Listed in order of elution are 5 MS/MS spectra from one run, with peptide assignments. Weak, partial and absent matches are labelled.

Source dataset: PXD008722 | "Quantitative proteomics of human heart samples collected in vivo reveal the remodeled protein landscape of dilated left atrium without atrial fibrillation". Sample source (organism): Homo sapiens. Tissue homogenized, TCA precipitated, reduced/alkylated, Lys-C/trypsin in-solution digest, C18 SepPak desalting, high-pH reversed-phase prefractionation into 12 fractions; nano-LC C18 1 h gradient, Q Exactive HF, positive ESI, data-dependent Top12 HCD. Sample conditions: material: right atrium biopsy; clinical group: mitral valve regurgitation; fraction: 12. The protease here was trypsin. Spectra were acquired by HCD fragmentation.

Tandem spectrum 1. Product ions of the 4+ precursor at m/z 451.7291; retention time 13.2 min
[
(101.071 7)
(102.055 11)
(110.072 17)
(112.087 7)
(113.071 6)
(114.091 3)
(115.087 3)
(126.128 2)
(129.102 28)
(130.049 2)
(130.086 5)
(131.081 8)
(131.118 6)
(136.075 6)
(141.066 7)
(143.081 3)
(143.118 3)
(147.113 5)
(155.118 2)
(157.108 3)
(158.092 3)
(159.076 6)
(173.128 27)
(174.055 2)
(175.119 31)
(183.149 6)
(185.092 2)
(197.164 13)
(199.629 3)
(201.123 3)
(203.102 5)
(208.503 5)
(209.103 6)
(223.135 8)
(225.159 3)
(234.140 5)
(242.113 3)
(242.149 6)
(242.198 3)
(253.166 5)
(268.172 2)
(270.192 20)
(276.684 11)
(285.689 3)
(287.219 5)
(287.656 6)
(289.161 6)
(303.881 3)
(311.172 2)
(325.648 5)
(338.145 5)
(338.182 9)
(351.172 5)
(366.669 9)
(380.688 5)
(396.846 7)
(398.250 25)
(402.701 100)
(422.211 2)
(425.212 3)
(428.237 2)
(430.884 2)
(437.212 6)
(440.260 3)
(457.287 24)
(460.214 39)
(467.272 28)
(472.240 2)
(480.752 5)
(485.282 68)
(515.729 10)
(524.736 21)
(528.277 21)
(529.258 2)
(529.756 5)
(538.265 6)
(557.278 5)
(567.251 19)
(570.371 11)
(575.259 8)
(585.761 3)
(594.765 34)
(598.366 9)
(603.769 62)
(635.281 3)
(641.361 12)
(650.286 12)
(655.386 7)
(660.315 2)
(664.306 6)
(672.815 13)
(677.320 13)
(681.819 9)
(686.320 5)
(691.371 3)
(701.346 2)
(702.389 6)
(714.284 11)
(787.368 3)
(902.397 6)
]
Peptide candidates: {"RLQSIGTEN[+0.9840]TEENRR": "confident"}
Mass error: +0.1 ppm
Backbone bonds with an ion: 11 of 14
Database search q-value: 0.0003
Fragment annotation: 175.119 is y_1, 223.135 is y_3^2, 287.656 is y_4^2, 402.701 is y_6^2, 460.214 is y_7^2, 524.736 is y_8^2, 575.259 is y_9^2, 603.769 is y_10^2, 660.315 is y_11^2, 270.192 is b_2, 398.250 is b_3, 199.629 is b_3^2, 485.282 is b_4, 598.366 is b_5, 655.386 is b_6, 157.108 is y_1-H2O, 158.092 is y_1-NH3, 428.237 is y_3-NH3, 557.278 is y_4-NH3, 686.320 is y_5-NH3, 787.368 is y_6-NH3, 902.397 is y_7-NH3, 515.729 is y_8-H2O^2, 594.765 is y_10-H2O^2, 253.166 is b_2-NH3, 467.272 is b_4-H2O, 234.140 is b_4-H2O^2, 242.198 is a_2, 457.287 is a_4, 570.371 is a_5, 131.081 is int GT-CO, 141.066 is int GT-H2O, 159.076 is int GT, 173.128 is int SI-CO, 201.123 is int SI, 242.149 is int LQ, 101.071 is Imm-Q, 102.055 is Imm-E, 112.087 is Imm-R-NH3

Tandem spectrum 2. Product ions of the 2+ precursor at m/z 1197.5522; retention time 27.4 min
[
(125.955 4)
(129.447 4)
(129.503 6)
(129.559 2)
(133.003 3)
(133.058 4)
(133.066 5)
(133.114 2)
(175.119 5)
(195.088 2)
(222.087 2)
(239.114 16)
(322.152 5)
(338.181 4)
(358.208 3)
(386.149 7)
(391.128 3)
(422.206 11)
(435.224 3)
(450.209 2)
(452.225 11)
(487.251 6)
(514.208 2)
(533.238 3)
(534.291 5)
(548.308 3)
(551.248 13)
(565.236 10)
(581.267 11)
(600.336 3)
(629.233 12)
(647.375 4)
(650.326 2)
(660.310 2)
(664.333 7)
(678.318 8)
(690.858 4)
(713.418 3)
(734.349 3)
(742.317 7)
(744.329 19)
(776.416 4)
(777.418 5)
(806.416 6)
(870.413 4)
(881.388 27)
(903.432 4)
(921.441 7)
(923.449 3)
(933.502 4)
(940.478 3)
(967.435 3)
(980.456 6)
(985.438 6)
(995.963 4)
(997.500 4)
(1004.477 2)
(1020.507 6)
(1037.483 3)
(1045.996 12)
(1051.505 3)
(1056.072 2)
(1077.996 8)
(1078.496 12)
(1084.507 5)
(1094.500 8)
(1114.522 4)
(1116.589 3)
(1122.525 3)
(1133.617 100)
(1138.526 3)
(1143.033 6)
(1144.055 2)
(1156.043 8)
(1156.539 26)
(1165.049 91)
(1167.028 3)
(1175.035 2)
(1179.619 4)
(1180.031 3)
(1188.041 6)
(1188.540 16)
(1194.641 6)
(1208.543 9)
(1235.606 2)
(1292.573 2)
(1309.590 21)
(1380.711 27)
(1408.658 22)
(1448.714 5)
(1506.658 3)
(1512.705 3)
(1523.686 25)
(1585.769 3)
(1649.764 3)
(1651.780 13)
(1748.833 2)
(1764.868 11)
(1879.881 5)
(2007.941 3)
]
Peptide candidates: {"THM[+15.9949]QDLKDVTNNVHYENYR picked at isotope +1": "confident"}
Backbone bonds with an ion: 17 of 18
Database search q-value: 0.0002
Fragment annotation: 175.119 is y_1, 338.181 is y_2, 452.225 is y_3, 581.267 is y_4, 744.329 is y_5, 881.388 is y_6, 980.456 is y_7, 1094.500 is y_8, 1208.543 is y_9, 1309.590 is y_10, 1408.658 is y_11, 1523.686 is y_12, 1651.780 is y_13, 1764.868 is y_14, 1879.881 is y_15, 2007.941 is y_16, 1004.477 is y_16^2, 1077.996 is y_17^2, 239.114 is b_2, 386.149 is b_3, 514.208 is b_4, 629.233 is b_5, 742.317 is b_6, 870.413 is b_7, 985.438 is b_8, 1084.507 is b_9, 1512.705 is b_13, 1649.764 is b_14, 1292.573 is y_10-NH3, 1506.658 is y_12-NH3, 995.963 is y_16-NH3^2, 1045.996 is y_17-CH4SO^2, 322.152 is b_3-CH4SO, 450.209 is b_4-CH4SO, 565.236 is b_5-CH4SO, 678.318 is b_6-CH4SO, 806.416 is b_7-CH4SO, 921.441 is b_8-CH4SO, 967.435 is b_8-H2O, 1020.507 is b_9-CH4SO, 1235.606 is b_11-CH4SO, 1448.714 is b_13-CH4SO, 1585.769 is b_14-CH4SO, 1748.833 is b_15-CH4SO, 1165.049 is parent-CH4SO^2, 1188.041 is parent-H2O^2, 1188.540 is parent-NH3^2, 391.128 is int M[+15.9949]QD, 1078.496 is y_17^2 13C

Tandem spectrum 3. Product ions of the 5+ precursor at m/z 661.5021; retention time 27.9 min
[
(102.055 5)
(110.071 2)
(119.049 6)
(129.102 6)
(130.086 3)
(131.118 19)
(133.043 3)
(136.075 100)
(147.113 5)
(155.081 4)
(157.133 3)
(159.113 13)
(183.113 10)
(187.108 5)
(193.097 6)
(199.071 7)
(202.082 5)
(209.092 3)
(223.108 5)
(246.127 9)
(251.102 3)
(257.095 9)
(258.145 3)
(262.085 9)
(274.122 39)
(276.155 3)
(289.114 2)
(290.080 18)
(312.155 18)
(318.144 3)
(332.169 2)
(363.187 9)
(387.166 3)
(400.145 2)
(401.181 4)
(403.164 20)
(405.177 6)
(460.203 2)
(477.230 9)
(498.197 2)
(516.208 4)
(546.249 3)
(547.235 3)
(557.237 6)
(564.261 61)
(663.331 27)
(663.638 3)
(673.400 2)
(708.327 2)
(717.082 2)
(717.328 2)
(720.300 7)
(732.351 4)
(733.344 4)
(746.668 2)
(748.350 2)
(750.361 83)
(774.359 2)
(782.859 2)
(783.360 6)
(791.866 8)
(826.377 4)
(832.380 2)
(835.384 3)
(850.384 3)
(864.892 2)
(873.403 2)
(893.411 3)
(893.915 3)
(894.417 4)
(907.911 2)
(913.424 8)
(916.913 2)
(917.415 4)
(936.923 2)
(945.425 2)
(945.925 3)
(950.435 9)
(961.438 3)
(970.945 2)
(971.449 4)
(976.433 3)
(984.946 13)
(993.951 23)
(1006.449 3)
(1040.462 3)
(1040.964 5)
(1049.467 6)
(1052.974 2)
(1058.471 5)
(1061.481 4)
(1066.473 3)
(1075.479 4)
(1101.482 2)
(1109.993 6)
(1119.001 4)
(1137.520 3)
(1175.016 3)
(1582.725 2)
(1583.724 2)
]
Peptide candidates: {"IC[+57.0215]EPGYSPTYKQDKHYGYNSYSVSNSEK picked at isotope +2": "fairly confident"}
Backbone bonds with an ion: 13 of 27
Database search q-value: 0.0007
Fragment annotation: 147.113 is y_1, 276.155 is y_2, 363.187 is y_3, 477.230 is y_4, 564.261 is y_5, 663.331 is y_6, 332.169 is y_6^2, 750.361 is y_7, 913.424 is y_8, 832.380 is y_21^3, 274.122 is b_2, 403.164 is b_3, 557.237 is b_5, 720.300 is b_6, 129.102 is y_1-H2O, 130.086 is y_1-NH3, 258.145 is y_2-H2O, 460.203 is y_4-NH3, 546.249 is y_5-H2O, 547.235 is y_5-NH3, 732.351 is y_7-H2O, 893.915 is b_15-H2O^2, 246.127 is a_2, 155.081 is int PG, 159.113 is int SV-CO, 187.108 is int SV, 202.082 is int NS, 223.108 is int YS-CO, 251.102 is int YS, 262.085 is int C[+57.0215]E-CO, 289.114 is int SNS, 290.080 is int C[+57.0215]E, 318.144 is int PGY, 405.177 is int PGYS, 498.197 is int YGYN, 102.055 is Imm-E, 110.071 is Imm-H, 133.043 is Imm-C(cam), 136.075 is Imm-Y, 894.417 is b_15-H2O^2 13C

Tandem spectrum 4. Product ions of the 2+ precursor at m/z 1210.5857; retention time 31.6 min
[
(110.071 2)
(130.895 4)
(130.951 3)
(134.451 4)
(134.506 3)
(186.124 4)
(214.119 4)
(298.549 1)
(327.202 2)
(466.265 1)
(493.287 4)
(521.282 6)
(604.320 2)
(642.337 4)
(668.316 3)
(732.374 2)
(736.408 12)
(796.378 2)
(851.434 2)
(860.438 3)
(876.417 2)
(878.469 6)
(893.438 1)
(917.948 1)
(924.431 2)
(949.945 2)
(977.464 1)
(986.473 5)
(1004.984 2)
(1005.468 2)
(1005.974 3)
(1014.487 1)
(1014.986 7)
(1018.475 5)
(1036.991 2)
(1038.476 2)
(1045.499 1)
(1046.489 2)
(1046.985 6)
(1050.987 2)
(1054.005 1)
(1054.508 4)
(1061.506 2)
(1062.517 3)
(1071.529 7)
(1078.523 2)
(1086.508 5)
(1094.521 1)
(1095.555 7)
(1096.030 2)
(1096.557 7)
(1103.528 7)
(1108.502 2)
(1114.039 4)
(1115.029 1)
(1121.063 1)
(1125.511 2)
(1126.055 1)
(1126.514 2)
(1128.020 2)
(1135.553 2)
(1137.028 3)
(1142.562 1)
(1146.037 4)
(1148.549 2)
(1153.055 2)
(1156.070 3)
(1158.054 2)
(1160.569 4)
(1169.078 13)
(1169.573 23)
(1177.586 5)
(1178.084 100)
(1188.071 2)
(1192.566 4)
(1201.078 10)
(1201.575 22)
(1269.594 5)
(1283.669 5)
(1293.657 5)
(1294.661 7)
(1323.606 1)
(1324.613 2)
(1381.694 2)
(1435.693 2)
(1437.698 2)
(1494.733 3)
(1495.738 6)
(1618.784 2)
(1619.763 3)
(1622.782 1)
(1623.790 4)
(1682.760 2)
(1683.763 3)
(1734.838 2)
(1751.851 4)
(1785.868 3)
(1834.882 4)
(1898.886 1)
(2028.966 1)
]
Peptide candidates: {"NVLGHM[+15.9949]QQGGSPTPFDRNFATK picked at isotope +2": "tentative", "NVLGHM[+15.9949]QQ[+0.9840]GGSPTPFDRNFATK picked at isotope +1": "doubtful", "NVLGHM[+15.9949]QQGGSPTPFDRN[+0.9840]FATK picked at isotope +1": "doubtful", "NVLGHM[+15.9949]Q[+0.9840]QGGSPTPFDRNFATK picked at isotope +1": "doubtful"}
Either deamidation, or the instrument picked a heavier isotope.
Fragment annotation for the first candidate: 466.265 is y_4, 736.408 is y_6, 851.434 is y_7, 1095.555 is y_9, 1293.657 is y_11, 1437.698 is y_13, 1494.733 is y_14, 1622.782 is y_15, 1046.489 is y_19^2, 214.119 is b_2, 327.202 is b_3, 521.282 is b_5, 668.316 is b_6, 796.378 is b_7, 924.431 is b_8, 1038.476 is b_10, 1125.511 is b_11, 1323.606 is b_13, 1682.760 is b_16, 1078.523 is y_9-NH3, 1014.487 is y_19-CH4SO^2, 1094.521 is y_20-NH3^2, 604.320 is b_6-CH4SO, 732.374 is b_7-CH4SO, 860.438 is b_8-CH4SO, 1061.506 is b_11-CH4SO, 1128.020 is b_21-NH3^2, 186.124 is a_2, 493.287 is a_5, 1177.586 is parent-CH4SO^2, 1201.078 is parent-NH3^2, 110.071 is Imm-H, 1014.986 is y_19-CH4SO^2 13C, 1046.985 is y_19^2 13C, 1062.517 is b_11-CH4SO 13C, 1096.557 is y_9 13C, 1126.514 is b_11 13C, 1178.084 is parent-CH4SO^2 13C, 1201.575 is parent-NH3^2 13C, 1294.661 is y_11 13C, 1324.613 is b_13 13C, 1495.738 is y_14 13C, 1623.790 is y_15 13C, 1683.763 is b_16 13C

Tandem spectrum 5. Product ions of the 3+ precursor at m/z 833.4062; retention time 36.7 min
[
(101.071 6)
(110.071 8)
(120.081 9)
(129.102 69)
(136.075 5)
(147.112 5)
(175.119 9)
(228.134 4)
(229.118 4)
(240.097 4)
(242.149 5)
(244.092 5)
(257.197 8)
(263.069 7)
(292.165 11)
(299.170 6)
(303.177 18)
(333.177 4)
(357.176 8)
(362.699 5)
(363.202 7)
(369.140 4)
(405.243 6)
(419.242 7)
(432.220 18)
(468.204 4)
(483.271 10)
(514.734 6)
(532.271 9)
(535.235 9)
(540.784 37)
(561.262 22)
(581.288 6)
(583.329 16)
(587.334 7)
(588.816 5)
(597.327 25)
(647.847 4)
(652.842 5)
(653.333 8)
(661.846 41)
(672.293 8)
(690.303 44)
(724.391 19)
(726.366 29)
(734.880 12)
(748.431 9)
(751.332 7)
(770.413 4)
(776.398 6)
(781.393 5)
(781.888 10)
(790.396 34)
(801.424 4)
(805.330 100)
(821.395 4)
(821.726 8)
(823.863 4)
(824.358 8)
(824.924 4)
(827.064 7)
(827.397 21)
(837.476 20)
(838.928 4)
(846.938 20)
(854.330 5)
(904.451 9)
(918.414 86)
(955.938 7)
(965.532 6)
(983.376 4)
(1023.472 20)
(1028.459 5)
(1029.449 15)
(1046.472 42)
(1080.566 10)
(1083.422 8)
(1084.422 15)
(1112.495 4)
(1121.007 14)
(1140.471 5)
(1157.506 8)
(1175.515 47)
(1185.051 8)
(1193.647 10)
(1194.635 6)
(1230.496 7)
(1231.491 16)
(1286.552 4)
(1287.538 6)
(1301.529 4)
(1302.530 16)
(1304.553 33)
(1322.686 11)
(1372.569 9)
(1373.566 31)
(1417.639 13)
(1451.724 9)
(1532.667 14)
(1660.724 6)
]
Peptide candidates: {"KKMQAHIQDLEEQLDEEEGAR picked at isotope +1": "confident"}
Backbone bonds with an ion: 17 of 20
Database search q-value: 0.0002
Fragment annotation: 175.119 is y_1, 303.177 is y_3, 432.220 is y_4, 561.262 is y_5, 690.303 is y_6, 805.330 is y_7, 918.414 is y_8, 1046.472 is y_9, 1175.515 is y_10, 1304.553 is y_11, 1417.639 is y_12, 1532.667 is y_13, 1660.724 is y_14, 955.938 is y_16^2, 1121.007 is y_19^2, 1185.051 is y_20^2, 257.197 is b_2, 129.102 is b_2^2, 587.334 is b_5, 724.391 is b_6, 362.699 is b_6^2, 837.476 is b_7, 419.242 is b_7^2, 965.532 is b_8, 483.271 is b_8^2, 1080.566 is b_9, 540.784 is b_9^2, 1193.647 is b_10, 597.327 is b_10^2, 1322.686 is b_11, 661.846 is b_11^2, 1451.724 is b_12, 726.366 is b_12^2, 790.396 is b_13^2, 846.938 is b_14^2, 904.451 is b_15^2, 672.293 is y_6-H2O, 1028.459 is y_9-H2O, 1029.449 is y_9-NH3, 514.734 is y_9-H2O^2, 1157.506 is y_10-H2O, 1286.552 is y_11-H2O, 1287.538 is y_11-NH3, 1112.495 is y_19-NH3^2, 532.271 is b_9-NH3^2, 588.816 is b_10-NH3^2, 652.842 is b_11-H2O^2, 653.333 is b_11-NH3^2, 781.393 is b_13-H2O^2, 781.888 is b_13-NH3^2, 827.064 is parent-H2O^3, 827.397 is parent-NH3^3, 229.118 is int DL, 242.149 is int IQ, 244.092 is int QD, 357.176 is int IQD, 468.204 is int MQAH, 101.071 is Imm-Q, 110.071 is Imm-H, 363.202 is b_6^2 13C